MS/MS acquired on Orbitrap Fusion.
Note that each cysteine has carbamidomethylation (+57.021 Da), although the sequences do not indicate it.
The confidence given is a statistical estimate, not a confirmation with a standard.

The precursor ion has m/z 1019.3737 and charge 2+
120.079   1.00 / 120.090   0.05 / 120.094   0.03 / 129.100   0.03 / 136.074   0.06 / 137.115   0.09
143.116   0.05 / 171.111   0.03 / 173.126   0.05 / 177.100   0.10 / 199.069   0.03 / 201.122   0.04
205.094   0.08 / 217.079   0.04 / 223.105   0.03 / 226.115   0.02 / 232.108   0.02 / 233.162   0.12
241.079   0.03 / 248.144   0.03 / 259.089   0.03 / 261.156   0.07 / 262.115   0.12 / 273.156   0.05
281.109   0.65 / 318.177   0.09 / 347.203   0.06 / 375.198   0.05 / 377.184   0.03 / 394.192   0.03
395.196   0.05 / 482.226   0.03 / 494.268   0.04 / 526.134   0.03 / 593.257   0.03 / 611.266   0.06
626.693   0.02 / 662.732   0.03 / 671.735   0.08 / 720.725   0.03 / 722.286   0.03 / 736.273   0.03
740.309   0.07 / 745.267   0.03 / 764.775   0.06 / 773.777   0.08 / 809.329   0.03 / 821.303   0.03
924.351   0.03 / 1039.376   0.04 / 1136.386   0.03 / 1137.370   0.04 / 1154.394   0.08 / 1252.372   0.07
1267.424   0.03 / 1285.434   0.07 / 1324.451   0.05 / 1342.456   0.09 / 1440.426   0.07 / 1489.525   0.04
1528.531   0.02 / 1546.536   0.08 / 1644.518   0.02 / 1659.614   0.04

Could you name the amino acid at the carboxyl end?
Aspartate [D].

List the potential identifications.
K[+8.0142]EESEES[+79.9663]DDDMGFGLFD
Match confidence: high, 99%

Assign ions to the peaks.
281.109 [y2] | 394.192 [y3] | 395.196 [b3] | 482.226 [b4] | 611.266 [b5] | 740.309 [b6] | 1252.372 [b10] | 626.693 [b10^2+] | 1440.426 [b12] | 720.725 [b12^2+] | 1644.518 [b14] | 248.144 [b2-H2O] | 377.184 [b3-H2O] | 593.257 [b5-H2O] | 809.329 [b7-H3PO4] | 924.351 [b8-H3PO4] | 1039.376 [b9-H3PO4] | 1154.394 [b10-H3PO4] | 1285.434 [b11-H3PO4] | 1342.456 [b12-H3PO4] | 671.735 [b12-H3PO4^2+] | 1489.525 [b13-H3PO4] | 745.267 [b13-H3PO4^2+] | 1546.536 [b14-H3PO4] | 773.777 [b14-H3PO4^2+] | 143.116 [int(GL-CO)] | 171.111 [int(GL)] | 177.100 [int(GF-CO)] | 199.069 [int(ES-H2O)] | 205.094 [int(GF)] | 217.079 [int(ES)] | 233.162 [int(LF-CO)] | 241.079 [int(EE-H2O)] | 259.089 [int(EE)] | 261.156 [int(LF)] | 262.115 [int(GFG)] | 318.177 [int(FGL)] | 375.198 [int(GFGL)] | 120.079 [imm F]

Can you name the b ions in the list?
b3, b4, b5, b6, b10, b12 and b14.

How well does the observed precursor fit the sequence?
We calculate m/z 1019.3736, so the error is +0.1 ppm.